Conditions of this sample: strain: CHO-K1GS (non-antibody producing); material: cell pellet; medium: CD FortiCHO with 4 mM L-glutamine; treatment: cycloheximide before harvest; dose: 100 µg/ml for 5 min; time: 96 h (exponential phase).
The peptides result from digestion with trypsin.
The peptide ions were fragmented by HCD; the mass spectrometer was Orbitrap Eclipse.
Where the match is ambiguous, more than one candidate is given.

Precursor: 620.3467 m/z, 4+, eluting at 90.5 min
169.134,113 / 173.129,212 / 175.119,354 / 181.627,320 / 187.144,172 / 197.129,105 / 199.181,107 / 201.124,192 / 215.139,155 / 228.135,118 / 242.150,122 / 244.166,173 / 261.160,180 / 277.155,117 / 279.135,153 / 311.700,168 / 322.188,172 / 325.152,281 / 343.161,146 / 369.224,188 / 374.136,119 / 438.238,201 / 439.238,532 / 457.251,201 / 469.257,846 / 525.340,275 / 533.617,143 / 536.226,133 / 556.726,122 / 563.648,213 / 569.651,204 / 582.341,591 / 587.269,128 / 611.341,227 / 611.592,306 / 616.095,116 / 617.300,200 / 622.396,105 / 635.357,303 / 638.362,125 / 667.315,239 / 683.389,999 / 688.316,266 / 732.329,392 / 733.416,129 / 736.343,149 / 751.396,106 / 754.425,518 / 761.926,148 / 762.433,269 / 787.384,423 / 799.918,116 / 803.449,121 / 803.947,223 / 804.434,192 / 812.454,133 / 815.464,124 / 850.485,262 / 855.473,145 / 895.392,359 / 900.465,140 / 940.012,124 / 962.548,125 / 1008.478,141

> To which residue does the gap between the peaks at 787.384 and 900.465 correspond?
That is a gap of 113.081, so it matches leucine or isoleucine (L/I) (residue mass 113.084).

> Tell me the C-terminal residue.
R (arginine).

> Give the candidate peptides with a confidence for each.
SLKDEDVLQKLPVGTTATLFFR (confident, 99%)

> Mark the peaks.
mz,ion
175.119,y1
322.188,y2
469.257,y3
582.341,y4
683.389,y5
754.425,y6
855.473,y7
201.124,b2
688.316,b6
787.384,b7
900.465,b8
635.357,b11^2+
733.416,b13^2+
761.926,b14^2+
812.454,b15^2+
803.449,b15-H2O^2+
940.012,b18-H2O^2+
173.129,a2
616.095,precursor-NH3^4+
169.134,PV-CO internal
187.144,TL-CO internal
197.129,PV internal
215.139,TL internal
242.150,LQ internal
261.160,LF internal
762.433,b14^2+ iso1
803.947,b15-H2O^2+ iso1

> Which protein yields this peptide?
Very-long-chain enoyl-CoA reductase (I79_008395, G3HD22), residues 93 to 114; number of other genes with the same peptide: 2.

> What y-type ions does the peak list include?
y1, y2, y3, y4, y5, y6 and y7.

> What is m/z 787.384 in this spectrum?
The peak at m/z 787.384 comes from b7, that is, the first 7 residues (SLKDEDV), charge 1+.